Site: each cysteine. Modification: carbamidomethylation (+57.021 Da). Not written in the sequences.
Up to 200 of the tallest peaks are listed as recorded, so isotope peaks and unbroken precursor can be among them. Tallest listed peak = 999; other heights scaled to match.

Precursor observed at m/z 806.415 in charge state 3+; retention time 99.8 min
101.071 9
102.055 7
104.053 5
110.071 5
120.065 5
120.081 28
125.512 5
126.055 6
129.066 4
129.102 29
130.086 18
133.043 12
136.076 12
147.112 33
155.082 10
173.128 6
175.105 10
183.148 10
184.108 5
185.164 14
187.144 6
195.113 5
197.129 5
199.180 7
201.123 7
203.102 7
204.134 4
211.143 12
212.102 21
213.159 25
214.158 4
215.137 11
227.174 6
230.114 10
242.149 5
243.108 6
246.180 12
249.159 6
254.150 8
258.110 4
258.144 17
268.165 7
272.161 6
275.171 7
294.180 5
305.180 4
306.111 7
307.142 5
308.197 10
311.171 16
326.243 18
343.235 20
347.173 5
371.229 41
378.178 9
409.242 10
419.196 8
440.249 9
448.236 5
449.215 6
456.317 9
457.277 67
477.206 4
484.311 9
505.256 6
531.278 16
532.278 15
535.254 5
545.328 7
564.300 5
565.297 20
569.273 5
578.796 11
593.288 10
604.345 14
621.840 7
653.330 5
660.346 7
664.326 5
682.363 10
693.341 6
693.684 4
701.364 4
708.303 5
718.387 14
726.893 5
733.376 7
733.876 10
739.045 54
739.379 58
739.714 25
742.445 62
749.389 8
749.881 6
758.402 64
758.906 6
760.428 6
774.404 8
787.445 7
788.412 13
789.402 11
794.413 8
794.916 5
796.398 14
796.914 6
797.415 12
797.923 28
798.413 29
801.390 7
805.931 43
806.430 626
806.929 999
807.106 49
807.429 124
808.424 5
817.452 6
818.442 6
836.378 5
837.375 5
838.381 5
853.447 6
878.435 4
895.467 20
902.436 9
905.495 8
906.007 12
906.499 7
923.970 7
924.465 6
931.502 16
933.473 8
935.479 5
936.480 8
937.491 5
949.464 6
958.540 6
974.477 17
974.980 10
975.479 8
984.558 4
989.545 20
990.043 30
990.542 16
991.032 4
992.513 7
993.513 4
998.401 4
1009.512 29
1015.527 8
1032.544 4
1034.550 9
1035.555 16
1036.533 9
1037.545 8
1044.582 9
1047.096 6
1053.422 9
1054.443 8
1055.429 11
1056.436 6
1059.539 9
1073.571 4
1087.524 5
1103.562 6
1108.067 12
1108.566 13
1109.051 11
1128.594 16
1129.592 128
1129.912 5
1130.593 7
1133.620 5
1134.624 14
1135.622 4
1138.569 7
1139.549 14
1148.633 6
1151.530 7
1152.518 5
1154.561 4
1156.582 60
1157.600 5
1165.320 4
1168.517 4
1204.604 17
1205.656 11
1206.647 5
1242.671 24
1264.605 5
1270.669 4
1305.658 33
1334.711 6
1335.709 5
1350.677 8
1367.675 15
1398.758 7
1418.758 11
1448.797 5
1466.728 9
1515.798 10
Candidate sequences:
1) TTPGITCVSGAMLLLTHAPEYGK: 0.90
Mods: only the fixed ones
Elemental formula: C106H173N27O33S2
Monoisotopic mass: 2416.2131 Da
Backbone bonds with an ion: 12 of 22
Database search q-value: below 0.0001
What each peak is:
Imm-E: 102.055
Imm-M: 104.053
Imm-H: 110.071
y1-H2O: 129.102
y1-NH3: 130.086
Imm-C(cam): 133.043
Imm-Y: 136.076
y1: 147.112
a2: 175.105
b2: 203.102
y2: 204.134
a3: 272.161
y5: 593.288
y6: 664.326
y21(3+): 739.045
y21(3+) isotope: 739.379
y21(3+) 2nd isotope: 739.714
y15(2+): 794.413
y15(2+) isotope: 794.916
y7: 801.390
y8: 902.436
y17(2+): 923.970
y17(2+) isotope: 924.465
y9: 1015.527
y20(2+): 1059.539
y21(2+): 1108.067
y21(2+) isotope: 1108.566
y10: 1128.594
b15: 1515.798
Likely also present: ITGVIPVDLAVEQMK/2 at m/z 806.95, with b2 215.137, b4 371.229, b5 484.311, y4 535.254, y7 818.442, y8 933.473, y9 1032.544, y10 1129.592, y11 1242.671, y13 1398.758

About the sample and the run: Protease for the digest: trypsin. Instrument used: Orbitrap Exploris 480. Fragmentation used: HCD.